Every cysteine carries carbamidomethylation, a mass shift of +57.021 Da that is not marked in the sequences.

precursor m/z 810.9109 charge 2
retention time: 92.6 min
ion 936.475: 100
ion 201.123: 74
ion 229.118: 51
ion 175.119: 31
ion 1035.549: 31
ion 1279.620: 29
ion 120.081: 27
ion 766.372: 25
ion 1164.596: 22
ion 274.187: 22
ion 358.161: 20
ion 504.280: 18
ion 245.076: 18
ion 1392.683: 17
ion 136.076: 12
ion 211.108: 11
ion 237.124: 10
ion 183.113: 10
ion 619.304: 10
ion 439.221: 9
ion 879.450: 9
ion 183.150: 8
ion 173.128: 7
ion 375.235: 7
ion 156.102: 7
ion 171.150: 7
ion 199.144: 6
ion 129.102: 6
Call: EVLDEVGLFDESIR
How sure: firm, 99%
Not ruled out: none close
Mods: none; Formula: C71H113N17O26; Calculated monoisotopic mass: 1619.8043 Da; Precursor error: +1.8 ppm; Cleavages seen: 11 of 13; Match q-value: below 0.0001; Observed mass: 1619.807 Da
Annotation:
120.081	F immonium
175.119	y_1+
201.123	a_2+
211.108	b_2-H2O+
229.118	b_2+
245.076	int. DE
358.161	int. LDE
375.235	y_3+
439.221	b_4-H2O+
504.280	y_4+
619.304	y_5+
766.372	y_6+
879.450	y_7+
936.475	y_8+
1035.549	y_9+
1164.596	y_10+
1279.620	y_11+
1392.683	y_12+

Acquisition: This sample is of Microbacterium sp. origin. Proteolysis: trypsin. The instrument used was Q Exactive HF.